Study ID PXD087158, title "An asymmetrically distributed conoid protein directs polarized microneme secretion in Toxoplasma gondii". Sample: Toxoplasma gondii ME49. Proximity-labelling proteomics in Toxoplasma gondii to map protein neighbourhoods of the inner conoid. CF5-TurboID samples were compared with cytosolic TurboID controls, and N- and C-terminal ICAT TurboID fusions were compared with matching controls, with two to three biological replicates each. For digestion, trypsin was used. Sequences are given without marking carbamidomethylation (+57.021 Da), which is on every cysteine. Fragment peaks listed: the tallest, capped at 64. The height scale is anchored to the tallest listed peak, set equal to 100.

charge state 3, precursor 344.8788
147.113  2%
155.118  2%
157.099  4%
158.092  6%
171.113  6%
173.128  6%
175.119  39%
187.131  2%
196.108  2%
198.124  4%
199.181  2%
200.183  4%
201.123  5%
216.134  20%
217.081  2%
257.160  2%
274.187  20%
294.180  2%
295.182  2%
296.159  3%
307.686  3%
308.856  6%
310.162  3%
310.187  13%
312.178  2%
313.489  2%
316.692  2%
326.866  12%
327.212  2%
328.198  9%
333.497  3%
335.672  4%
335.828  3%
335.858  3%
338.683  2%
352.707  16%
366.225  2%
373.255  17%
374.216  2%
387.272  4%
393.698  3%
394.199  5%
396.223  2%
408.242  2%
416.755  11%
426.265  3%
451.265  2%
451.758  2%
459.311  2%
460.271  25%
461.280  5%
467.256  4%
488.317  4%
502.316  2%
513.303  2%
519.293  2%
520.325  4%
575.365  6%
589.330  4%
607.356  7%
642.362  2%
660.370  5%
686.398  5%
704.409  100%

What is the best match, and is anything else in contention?
#1 LSKPSFVVR - secure

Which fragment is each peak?
y1+ = 175.119; y2+ = 274.187; y3+ = 373.255; y3++ = 187.131; y4+ = 520.325; y5+ = 607.356; y6+ = 704.409; y6++ = 352.707; y7++ = 416.755; y8++ = 460.271; b2+ = 201.123; b5+ = 513.303; b6+ = 660.370; y1-NH3+ = 158.092; y4-H2O+ = 502.316; y6-H2O+ = 686.398; y7-NH3++ = 408.242; y8-H2O++ = 451.265; y8-NH3++ = 451.758; b6-H2O+ = 642.362; a2+ = 173.128; int(SK-H2O) = 198.124; int(SK) = 216.134

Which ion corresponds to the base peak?
Assignment for m/z 704.409: y6+, i.e. the last 6 residues (PSFVVR), charge 1+.

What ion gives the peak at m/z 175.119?
The peak at m/z 175.119 comes from y1+, that is, the last residue (R), charge 1+.

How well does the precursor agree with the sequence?
The calculated m/z equals 344.8782; accordingly, the error equals +1.7 ppm.